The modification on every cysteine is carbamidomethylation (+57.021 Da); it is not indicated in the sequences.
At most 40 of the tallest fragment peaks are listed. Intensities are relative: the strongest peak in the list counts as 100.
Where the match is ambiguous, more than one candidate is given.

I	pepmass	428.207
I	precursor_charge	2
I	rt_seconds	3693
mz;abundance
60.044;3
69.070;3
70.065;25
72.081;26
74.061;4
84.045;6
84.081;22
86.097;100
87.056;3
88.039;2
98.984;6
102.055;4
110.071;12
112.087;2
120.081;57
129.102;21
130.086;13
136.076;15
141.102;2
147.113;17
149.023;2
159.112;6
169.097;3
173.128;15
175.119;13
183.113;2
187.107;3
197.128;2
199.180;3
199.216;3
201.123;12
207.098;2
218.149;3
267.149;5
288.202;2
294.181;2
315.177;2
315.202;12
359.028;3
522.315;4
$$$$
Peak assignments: y1 +K (147.113); y2 +A (218.149); y3 +P (315.202); y1-H2O (129.102); y1-NH3 (130.086); y2-NH3 (201.123); a2 (267.149); Imm-P (70.065); Imm-K-NH3 (84.081); Imm-D (88.039); Imm-F (120.081)
What it could be:
1) FFMDPAK, probability 0.85
PTMs: none
Molecular formula: C41H58N8O10S
Calculated mass: 854.3997 Da
Share of listed intensity explained: 43%
Cleavages seen: 3 of 6
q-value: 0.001
Taxon: Schistosoma mansoni
Observed mass: 854.399 Da
Order taken from the database: F1-D4

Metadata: The biological source of the sample is Schistosoma mansoni. Sample conditions: material: male head; time: adult, 45 days after mouse infection; sex: male. Enzymatic digestion was performed using trypsin.